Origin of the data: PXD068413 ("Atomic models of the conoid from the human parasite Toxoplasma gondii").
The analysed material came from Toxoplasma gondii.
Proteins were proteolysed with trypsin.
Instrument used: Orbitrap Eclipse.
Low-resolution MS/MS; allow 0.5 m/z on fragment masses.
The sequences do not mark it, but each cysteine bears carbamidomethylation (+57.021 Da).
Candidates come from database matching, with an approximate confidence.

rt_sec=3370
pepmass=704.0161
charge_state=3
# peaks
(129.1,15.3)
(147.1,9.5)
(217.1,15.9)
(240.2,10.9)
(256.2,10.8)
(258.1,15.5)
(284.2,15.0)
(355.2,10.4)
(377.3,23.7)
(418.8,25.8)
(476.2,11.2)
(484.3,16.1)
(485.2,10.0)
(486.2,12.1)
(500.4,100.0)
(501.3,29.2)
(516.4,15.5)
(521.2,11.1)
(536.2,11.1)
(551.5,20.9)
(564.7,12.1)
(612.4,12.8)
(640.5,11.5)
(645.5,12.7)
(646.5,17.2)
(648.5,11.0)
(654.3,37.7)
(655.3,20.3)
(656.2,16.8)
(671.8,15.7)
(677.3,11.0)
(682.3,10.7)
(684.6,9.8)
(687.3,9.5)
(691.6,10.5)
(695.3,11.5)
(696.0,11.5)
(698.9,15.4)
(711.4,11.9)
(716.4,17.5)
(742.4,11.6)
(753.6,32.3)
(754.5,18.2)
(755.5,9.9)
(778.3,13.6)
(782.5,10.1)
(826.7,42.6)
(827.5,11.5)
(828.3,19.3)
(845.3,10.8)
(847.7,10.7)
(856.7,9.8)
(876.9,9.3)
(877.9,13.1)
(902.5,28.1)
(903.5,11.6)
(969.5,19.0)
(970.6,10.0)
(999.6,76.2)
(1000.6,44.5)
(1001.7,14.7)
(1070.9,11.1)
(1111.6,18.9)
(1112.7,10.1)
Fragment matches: y1 +K 147.1; y6 516.4; y7 +E 645.5; y8 +A 716.4; y9 +E 845.3; y10 +G 902.5; y11 +P 999.6; y11^2 500.4; y19^2 856.7; b5 486.2; b7 +PA 654.3; b10 +VTD 969.5; b12 +AA 1111.6; b18^2 826.7; b7 M+1 655.3; y10 M+1 903.5; b10 M+1 970.6; y11 M+1 1000.6; b12 M+1 1112.7
Candidate sequences:
- DPSVSPAVTDAAPGEAEGVAAAK, 99%
Modified residues: none
Molecular formula: C89H144N24O35
Theoretical neutral mass: 2109.0226 Da
Error: +1.8 ppm
Protein match: Nuclear factor NF4 (TGME49_205580, A0A125YNJ5)
Protein's organism: Toxoplasma gondii
Measured neutral mass: 2109.026 Da
Residues the ladder does not order: D1-V4, P6-A7, V8-D10, V19-A22